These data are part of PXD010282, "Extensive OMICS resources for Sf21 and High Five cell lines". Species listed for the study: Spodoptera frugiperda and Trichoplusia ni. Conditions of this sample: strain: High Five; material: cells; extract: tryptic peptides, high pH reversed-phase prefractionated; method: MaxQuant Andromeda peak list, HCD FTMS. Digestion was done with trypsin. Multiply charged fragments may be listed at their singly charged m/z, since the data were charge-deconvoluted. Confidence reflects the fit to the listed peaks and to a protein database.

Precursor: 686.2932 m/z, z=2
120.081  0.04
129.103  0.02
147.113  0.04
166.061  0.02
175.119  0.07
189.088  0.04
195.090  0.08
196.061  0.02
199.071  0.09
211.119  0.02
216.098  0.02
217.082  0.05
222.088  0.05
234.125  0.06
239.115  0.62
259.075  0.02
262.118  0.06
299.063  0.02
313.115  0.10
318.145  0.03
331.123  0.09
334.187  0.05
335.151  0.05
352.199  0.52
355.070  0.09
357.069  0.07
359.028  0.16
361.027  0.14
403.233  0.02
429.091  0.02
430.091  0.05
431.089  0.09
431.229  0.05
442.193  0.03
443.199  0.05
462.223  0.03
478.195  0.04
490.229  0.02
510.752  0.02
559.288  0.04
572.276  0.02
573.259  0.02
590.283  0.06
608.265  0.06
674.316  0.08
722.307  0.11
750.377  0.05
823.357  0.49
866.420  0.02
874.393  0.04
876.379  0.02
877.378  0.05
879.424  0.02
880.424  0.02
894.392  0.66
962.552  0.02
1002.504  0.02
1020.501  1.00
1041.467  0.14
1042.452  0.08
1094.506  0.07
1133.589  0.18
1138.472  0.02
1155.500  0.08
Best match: DTNFATNC[Carbamidomethyl]IC[Carbamidomethyl]R, probability 0.99
Calculated mass: 1370.5707 Da; Matched intensity: 33%; Backbone bonds with an ion: 8 of 10; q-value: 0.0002; From protein: Protein BUD31 homolog (LOC118264115, A0A2H1VBF8); Residues: 110-120; Observed mass: 1370.572 Da; Residues whose order the peaks leave open: D1-T2, C8-I9
Marked peaks:
imm F 120.081
y1 175.119
a2 189.088
b2-H2O 199.071
b2 217.082
b3-H2O 313.115
b3 331.123
y2 335.151
b4 478.195
y4 608.265
y5 722.307
y6 823.357
y7-H2O 876.379
y7 894.392
y8 1041.467
y9-NH3 1138.472
y9 1155.500